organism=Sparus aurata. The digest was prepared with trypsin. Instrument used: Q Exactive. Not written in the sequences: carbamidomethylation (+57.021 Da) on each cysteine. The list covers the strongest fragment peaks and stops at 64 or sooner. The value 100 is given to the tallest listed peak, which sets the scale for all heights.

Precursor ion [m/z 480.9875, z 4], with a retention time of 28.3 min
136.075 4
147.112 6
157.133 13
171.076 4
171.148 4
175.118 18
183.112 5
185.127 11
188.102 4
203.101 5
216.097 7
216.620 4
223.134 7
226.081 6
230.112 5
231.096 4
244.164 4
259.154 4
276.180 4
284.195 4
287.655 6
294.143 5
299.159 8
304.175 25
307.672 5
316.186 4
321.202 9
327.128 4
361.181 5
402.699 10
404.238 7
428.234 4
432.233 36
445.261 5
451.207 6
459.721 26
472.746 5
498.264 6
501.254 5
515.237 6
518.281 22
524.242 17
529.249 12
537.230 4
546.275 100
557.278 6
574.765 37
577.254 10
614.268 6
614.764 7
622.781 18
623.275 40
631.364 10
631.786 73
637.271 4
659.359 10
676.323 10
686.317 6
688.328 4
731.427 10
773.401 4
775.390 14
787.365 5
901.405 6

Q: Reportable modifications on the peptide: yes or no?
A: No modifications to list.

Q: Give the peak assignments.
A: b(4)+ (546.275), y(10)++ (631.786), y(10)-NH3++ (623.275), y(9)++ (574.765), b(3)+ (432.233), y(7)++ (459.721), b(2)+ (304.175), a(4)+ (518.281), y(10)-H2O++ (622.781), y(1)+ (175.118), y(8)++ (524.242), b(4)-NH3+ (529.249), b(5)+ (659.359), a(5)+ (631.364), y(6)++ (402.699), internal NT (216.097), a(3)+ (404.238), y(3)++ (223.134), y(4)-NH3+ (557.278), y(5)-NH3+ (686.317), y(7)-NH3+ (901.405), y(4)++ (287.655), y(7)-NH3++ (451.207), y(8)-H2O++ (515.237), y(6)-NH3+ (787.365), internal TE-CO (203.101), y(3)+ (445.261), internal NT-CO (188.102), a(2)+ (276.180), internal TE (231.096), b(3)++ (216.620), b(6)+ (773.401), y(3)-NH3+ (428.234), y(11)++ (688.328)

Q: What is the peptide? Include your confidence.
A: RFQNINTENTEENRR, probability 0.99

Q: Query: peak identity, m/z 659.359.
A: m/z 659.359 is b(5)+: the first 5 residues (RFQNI), charge 1+.

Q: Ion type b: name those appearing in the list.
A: b2, b3, b4, b5 and b6.